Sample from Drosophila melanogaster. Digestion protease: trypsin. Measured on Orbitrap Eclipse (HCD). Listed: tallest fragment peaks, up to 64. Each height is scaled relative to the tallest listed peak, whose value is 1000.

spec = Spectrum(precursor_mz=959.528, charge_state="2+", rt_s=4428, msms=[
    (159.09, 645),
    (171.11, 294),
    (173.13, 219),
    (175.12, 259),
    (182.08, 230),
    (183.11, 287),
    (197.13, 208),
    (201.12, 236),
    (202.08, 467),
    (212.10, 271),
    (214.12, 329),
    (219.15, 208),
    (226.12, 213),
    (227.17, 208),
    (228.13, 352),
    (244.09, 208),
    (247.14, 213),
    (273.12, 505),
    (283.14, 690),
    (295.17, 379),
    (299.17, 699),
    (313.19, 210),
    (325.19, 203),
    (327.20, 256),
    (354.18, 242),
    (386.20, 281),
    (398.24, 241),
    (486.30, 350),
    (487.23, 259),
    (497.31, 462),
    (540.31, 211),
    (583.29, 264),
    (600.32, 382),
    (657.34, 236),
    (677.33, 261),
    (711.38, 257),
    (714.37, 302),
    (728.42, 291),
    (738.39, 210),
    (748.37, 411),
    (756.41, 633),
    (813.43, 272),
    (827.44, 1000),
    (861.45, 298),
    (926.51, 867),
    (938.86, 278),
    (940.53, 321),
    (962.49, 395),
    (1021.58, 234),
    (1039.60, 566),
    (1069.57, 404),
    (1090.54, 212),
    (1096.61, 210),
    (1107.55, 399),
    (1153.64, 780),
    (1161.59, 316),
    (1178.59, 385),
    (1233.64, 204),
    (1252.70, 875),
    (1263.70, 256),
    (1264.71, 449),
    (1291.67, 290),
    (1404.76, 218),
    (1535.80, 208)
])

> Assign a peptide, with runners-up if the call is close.
1) IGQMGLGVAVLGGVVNSALY (confidence 99%)

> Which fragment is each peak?
b2 = 171.11; y1 = 182.08; GGV internal = 214.12; GLG internal = 228.13; NSA internal = 273.12; y2 = 295.17; b3 = 299.17; VVN internal = 313.19; GLGV internal = 327.20; NSAL internal = 386.20; b5 = 487.23; b6-17 = 583.29; b6 = 600.32; b7 = 657.34; b8-18 = 738.39; b8 = 756.41; b9 = 827.44; y9-18 = 861.45; b10 = 926.51; b11-18 = 1021.58; b11 = 1039.60; b12 = 1096.61; b13 = 1153.64; b14 = 1252.70

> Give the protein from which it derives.
Prohibitin 1 (Phb1, P24156), residues 9 to 28.

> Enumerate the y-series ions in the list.
y1 and y2.

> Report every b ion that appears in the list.
b2, b3, b5, b6, b7, b8, b9, b10, b11, b12, b13 and b14.

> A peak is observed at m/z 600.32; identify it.
m/z 600.32 corresponds to b6, i.e. the first 6 residues (IGQMGL), charge 1+.